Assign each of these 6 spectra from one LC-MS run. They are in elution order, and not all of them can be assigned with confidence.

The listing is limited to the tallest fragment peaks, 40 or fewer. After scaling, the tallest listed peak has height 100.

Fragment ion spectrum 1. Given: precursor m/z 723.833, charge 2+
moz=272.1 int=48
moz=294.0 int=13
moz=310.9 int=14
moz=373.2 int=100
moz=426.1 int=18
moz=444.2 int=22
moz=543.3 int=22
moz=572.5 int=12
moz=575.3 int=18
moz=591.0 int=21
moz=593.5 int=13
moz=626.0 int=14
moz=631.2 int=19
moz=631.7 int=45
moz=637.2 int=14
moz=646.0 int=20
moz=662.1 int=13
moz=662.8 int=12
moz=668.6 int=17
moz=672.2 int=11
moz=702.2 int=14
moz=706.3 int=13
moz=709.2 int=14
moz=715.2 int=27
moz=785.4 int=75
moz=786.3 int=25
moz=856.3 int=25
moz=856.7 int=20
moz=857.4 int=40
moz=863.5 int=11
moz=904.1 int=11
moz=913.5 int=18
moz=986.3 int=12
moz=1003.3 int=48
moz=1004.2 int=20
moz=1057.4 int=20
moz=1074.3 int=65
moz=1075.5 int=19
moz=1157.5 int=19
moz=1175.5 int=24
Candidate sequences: unassigned

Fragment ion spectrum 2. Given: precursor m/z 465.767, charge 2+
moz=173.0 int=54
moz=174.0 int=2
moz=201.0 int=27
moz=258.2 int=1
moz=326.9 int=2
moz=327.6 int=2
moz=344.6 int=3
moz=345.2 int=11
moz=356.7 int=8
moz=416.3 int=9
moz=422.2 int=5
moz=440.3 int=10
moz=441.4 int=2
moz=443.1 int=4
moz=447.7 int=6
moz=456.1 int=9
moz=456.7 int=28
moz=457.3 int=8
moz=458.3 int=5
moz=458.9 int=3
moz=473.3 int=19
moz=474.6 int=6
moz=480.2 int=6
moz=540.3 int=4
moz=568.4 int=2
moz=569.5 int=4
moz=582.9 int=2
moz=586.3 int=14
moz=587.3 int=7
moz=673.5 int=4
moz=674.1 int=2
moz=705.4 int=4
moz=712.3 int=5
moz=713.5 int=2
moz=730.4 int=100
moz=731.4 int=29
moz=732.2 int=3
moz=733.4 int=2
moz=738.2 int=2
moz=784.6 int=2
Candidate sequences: no reliable match

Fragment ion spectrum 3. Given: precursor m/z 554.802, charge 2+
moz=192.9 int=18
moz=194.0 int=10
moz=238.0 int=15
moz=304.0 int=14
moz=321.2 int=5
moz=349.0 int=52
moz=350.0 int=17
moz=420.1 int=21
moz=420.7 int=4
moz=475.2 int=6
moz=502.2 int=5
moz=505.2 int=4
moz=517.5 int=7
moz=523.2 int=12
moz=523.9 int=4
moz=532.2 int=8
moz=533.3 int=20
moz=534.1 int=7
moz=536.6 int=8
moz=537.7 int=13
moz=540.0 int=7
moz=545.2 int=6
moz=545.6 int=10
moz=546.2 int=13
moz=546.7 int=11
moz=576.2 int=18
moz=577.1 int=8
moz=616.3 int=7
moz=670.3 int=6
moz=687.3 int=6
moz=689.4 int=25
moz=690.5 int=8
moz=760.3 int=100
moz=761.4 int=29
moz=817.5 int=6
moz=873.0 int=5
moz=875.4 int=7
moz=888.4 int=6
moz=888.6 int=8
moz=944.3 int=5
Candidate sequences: no confident match

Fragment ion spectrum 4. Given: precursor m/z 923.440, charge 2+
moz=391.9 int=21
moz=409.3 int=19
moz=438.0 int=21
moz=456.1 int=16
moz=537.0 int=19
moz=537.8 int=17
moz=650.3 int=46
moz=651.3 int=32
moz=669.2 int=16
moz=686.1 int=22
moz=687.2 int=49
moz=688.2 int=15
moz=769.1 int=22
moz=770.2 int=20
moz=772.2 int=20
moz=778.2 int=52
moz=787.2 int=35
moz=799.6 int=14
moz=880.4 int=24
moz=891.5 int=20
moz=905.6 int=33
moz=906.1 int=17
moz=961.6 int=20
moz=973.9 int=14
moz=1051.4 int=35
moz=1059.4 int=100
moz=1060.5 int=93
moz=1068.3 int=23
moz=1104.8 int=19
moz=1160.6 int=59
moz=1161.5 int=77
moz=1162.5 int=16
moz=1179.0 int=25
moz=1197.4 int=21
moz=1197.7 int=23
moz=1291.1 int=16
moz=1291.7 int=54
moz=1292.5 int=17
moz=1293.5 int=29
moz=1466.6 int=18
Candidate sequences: {"EYYVMTPALGAPDQYK": "high"}
PTMs: none
Chemical formula: C85H124N18O26S
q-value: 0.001
Protein match: PRIT domain-containing protein (A0AAU7BBB6)
Fragment matches: 650.3 y5, 778.2 y7, 891.5 y8, 1059.4 y10, 1160.6 y11, 1291.7 y12, 456.1 b3, 686.1 b5, 787.2 b6, 1068.3 b9, 1293.5 b12, 537.0 b4-H2O, 769.1 b6-H2O, 438.0 y3 or b3-H2O

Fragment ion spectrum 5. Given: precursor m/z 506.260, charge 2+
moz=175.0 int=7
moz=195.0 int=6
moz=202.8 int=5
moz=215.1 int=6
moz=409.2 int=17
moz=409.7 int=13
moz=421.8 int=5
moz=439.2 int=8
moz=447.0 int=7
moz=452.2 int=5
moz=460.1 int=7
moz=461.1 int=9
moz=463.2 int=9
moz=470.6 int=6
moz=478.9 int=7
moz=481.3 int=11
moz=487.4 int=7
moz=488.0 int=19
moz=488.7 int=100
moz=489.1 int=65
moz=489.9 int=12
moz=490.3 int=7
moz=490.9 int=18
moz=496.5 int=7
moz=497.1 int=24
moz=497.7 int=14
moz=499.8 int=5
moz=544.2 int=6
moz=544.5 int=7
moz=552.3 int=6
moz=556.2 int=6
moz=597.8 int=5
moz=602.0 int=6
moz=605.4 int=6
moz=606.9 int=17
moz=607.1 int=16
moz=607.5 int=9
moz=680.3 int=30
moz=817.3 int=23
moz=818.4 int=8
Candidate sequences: {"GHHQLTYR": "fairly high"}
PTMs: none
Chemical formula: C44H66N16O12
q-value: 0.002
Protein match: PRIT domain-containing protein (A0AAU7BBB6)
Fragment matches: 175.0 y1, 439.2 y3, 552.3 y4, 680.3 y5, 817.3 y6, 409.2 y6++, 195.0 b2, 460.1 b4, 556.2 b5-NH3, 497.1 precursor-H2O++, 818.4 y6 M+1

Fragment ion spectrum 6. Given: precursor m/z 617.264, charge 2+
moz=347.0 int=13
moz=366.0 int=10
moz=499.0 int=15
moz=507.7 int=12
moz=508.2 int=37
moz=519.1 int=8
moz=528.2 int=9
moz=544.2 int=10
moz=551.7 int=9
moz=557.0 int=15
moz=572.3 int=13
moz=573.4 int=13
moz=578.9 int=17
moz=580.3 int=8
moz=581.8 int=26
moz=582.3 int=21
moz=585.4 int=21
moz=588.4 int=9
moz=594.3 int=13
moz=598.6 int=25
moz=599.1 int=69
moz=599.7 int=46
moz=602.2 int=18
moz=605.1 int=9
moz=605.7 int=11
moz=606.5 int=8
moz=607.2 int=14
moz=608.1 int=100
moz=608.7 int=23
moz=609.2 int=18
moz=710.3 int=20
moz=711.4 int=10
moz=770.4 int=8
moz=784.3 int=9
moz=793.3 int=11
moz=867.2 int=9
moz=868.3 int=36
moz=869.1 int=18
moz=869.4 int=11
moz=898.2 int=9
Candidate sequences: unassigned

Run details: Sampled organism(s): Dyscophus guineti. The study asks which proteins give the defensive skin glue of the tomato frog Dyscophus guineti its adhesive properties. Glue (dorsal skin adhesive secretion) and mucus (limb skin secretion) from three adult frogs were compared by label-free shotgun proteomics, searched against a dorsal skin transcriptome. Secretions in water, C8 Sep-Pak cleanup, lyophilised, urea/DTT lysis, reduction, alkylation, trypsin digest, C18 desalting; nano-LC C18 PepMap gradient on Ultimate 3000 with Q Exactive Orbitrap, label-free DDA. The sample: time: adult. Digestion was done with trypsin. Instrument used: Q Exactive. MS2 resolution: low (0.5 m/z tolerance).